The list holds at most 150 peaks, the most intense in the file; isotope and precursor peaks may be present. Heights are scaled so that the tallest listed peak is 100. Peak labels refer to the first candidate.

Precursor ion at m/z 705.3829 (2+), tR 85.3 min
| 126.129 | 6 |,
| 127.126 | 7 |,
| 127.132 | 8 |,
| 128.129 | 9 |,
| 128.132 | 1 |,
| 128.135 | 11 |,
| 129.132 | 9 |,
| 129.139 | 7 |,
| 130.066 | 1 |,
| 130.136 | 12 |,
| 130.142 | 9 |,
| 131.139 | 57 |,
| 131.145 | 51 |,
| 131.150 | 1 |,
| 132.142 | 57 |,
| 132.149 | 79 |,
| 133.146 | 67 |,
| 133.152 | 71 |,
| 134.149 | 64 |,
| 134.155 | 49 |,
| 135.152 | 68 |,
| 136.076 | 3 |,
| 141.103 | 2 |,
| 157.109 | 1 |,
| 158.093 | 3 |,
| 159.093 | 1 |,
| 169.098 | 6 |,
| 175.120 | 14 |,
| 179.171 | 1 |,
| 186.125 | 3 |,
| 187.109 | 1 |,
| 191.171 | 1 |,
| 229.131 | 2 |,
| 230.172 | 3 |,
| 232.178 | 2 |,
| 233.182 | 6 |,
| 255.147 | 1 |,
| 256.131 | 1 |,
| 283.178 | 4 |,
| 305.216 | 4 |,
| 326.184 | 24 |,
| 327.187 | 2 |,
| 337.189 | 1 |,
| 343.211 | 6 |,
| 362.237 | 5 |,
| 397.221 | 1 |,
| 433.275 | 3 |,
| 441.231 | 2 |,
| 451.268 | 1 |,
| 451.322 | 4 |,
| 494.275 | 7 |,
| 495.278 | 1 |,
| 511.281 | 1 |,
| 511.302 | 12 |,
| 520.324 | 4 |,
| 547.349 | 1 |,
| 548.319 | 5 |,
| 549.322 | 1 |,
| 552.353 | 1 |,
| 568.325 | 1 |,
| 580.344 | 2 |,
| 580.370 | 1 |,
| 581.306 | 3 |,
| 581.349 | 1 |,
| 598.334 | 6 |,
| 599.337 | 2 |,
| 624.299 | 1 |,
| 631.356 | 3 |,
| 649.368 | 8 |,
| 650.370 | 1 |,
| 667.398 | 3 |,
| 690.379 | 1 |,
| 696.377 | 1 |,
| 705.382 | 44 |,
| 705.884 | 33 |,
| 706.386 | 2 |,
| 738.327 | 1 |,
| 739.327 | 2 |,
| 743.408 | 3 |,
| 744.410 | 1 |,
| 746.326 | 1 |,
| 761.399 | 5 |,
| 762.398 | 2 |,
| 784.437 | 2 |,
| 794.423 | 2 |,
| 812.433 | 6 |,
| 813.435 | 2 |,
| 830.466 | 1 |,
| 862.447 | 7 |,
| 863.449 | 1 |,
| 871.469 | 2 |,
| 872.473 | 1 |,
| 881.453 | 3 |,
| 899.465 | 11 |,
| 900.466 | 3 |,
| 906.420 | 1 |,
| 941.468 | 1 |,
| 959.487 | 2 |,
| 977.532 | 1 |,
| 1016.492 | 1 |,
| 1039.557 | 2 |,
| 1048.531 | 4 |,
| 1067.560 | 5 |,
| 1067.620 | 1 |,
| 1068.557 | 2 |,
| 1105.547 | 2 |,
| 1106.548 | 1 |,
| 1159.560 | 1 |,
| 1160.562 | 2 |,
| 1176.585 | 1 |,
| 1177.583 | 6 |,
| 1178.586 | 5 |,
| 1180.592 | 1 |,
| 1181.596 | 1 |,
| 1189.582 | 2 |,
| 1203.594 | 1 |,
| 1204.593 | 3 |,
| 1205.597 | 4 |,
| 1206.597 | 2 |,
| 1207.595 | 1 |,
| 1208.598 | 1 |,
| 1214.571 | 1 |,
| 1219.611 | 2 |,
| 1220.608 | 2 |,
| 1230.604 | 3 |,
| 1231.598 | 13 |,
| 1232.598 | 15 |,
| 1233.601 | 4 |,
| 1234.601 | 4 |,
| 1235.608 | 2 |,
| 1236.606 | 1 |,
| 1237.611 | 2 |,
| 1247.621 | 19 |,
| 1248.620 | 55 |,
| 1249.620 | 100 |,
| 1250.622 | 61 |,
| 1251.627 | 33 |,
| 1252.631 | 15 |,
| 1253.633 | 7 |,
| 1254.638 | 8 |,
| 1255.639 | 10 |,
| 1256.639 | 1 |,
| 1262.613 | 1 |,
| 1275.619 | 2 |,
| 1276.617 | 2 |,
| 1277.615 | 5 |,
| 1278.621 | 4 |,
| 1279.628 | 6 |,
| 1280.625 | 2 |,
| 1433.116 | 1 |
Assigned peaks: y1 175.120; y3 343.211; y5 511.302; y6 598.334; y7 761.399; y8 862.447; y9 1048.531; b1 362.237; b2 548.319; b3 649.368; b4 812.433; b5 899.465; b7 1067.560; y1-H2O 157.109; y1-NH3 158.093; y2-NH3 229.131; y3-NH3 326.184; y4-NH3 397.221; y5-NH3 494.275; y6-NH3 581.306; b3-H2O 631.356; b4-H2O 794.423; b5-H2O 881.453; a2 520.324; a4 784.437; a5 871.469; a7 1039.557; parent-H2O++ 696.377; parent++ 705.382; int. SPA 256.131; int. PAPA 337.189; imm. Y 136.076; imm. W 159.093; cleaved tag 305.216; tag reporter 126.129; tag reporter 127.126; tag reporter 127.132; tag reporter 128.129; tag reporter 128.132; tag reporter 128.135; tag reporter 129.132; tag reporter 129.139; tag reporter 130.136; tag reporter 130.142; tag reporter 131.139; tag reporter 131.145; tag reporter 131.150; tag reporter 132.142; tag reporter 132.149; tag reporter 133.146; tag reporter 133.152; tag reporter 134.149; tag reporter 134.155; tag reporter 135.152; y3-NH3 isotope 327.187; y5-NH3 isotope 495.278; b2 isotope 549.322; y6 isotope 599.337; b3 isotope 650.370; parent++ isotope 705.884; parent++ 2nd isotope 706.386; y7 isotope 762.398; b4 isotope 813.435; y8 isotope 863.449; a5 isotope 872.473; b5 isotope 900.466; b7 isotope 1068.557
Proposed peptide: [TMTpro]-GWTYSPAPAR
Posterior probability: 99%
Modified residues: a TMTpro tag on the N-terminus
Molecular formula: C59[13C]7H97N15[15N]2O17
Calculated monoisotopic mass: 1408.7424 Da
Precursor error: +6.3 ppm
Backbone bonds with an ion: 7 of 9
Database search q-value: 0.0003
Protein: Immunoglobulin-like domain-containing receptor 2 (Ildr2, B5TVM2)
Protein's organism: Mus musculus
Residues whose order the peaks leave open: P6-A7, P8-A9
Further peaks fit a co-eluting peptide: [TMTpro]-GAFYSEK[TMTpro]/2 at m/z 705.41, with b2 433.275; y1 451.322; b3 580.344; y2 580.370; y3 667.398; b4 743.408; y4 830.466; b6 959.487; y5 977.532

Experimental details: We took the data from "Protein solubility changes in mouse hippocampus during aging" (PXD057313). Taxonomy: Mus musculus. Hippocampal tissue fractions run on short gels, in-gel trypsin digestion, TMT18-plex labelling, pooled, basic pH RP fractionation, nano C18 90 min gradient LC-MS/MS on Orbitrap Exploris 480, data-dependent HCD. Conditions of this sample: run type: fraction series; material: hippocampus; fraction: 1. Digestion protease: trypsin. Spectra were recorded on Orbitrap Exploris 480 using HCD fragmentation.